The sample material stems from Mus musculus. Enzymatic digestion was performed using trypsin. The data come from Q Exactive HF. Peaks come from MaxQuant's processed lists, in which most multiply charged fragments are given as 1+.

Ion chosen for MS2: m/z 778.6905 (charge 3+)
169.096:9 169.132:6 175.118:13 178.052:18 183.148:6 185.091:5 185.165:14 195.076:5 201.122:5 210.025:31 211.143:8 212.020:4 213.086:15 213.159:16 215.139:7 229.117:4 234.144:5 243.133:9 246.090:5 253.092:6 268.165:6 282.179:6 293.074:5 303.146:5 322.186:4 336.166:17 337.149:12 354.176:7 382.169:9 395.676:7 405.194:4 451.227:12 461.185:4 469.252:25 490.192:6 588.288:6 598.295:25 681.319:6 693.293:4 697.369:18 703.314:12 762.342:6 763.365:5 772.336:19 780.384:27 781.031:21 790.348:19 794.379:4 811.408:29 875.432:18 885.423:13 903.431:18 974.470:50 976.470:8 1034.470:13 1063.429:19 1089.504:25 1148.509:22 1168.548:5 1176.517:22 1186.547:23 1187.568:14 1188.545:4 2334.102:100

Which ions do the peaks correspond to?
* 175.118 = y(1)
* 185.091 = int PD-CO
* 201.122 = int SI
* 213.086 = int PD
* 215.139 = a(2)
* 229.117 = int VE
* 243.133 = b(2)
* 246.090 = int MN
* 253.092 = int HD
* 322.186 = y(2)
* 395.676 = b(7)²⁺
* 451.227 = b(4)
* 461.185 = int AHHD
* 469.252 = y(3)
* 490.192 = int NPDY
* 588.288 = b(5)
* 598.295 = y(4)
* 697.369 = y(5)
* 703.314 = b(6)
* 762.342 = b(13)²⁺
* 772.336 = b(7)-H2O
* 790.348 = b(7)
* 794.379 = y(6)-NH3
* 811.408 = y(6)
* 875.432 = a(8)
* 885.423 = b(8)-H2O
* 903.431 = b(8)
* 974.470 = y(7)
* 1034.470 = b(9)
* 1089.504 = y(8)
* 1148.509 = b(10)
* 1168.548 = y(9)-H2O
* 1186.547 = y(9)

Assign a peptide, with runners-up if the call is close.
IEAHHDSIMNPDYNVEFFR
Chance of being right: 99%

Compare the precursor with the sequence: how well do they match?
The calculated m/z comes out at 778.6918, for an error of -1.6 ppm.